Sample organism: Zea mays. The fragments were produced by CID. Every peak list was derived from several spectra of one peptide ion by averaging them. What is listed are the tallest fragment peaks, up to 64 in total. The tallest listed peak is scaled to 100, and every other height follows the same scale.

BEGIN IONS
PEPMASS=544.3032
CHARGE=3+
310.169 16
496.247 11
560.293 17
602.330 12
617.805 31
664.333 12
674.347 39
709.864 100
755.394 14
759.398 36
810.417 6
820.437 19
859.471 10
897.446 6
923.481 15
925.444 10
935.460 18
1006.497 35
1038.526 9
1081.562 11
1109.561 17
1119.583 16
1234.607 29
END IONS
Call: IVAIDLADRPAWYK
Estimated probability: 99%
Other possibilities: none
Modified residues: none | Elemental formula: C77H119N19O20 | Matched intensity: 78% | Backbone bonds with an ion: 11 of 13
Peaks accounted for:
| m/z | ion |
|---|---|
| 310.169 | y2 |
| 496.247 | y3 |
| 664.333 | y5 |
| 820.437 | y6 |
| 935.460 | y7 |
| 1006.497 | y8 |
| 1119.583 | y9 |
| 560.293 | y9(2+) |
| 1234.607 | y10 |
| 617.805 | y10(2+) |
| 674.347 | y11(2+) |
| 709.864 | y12(2+) |
| 759.398 | y13(2+) |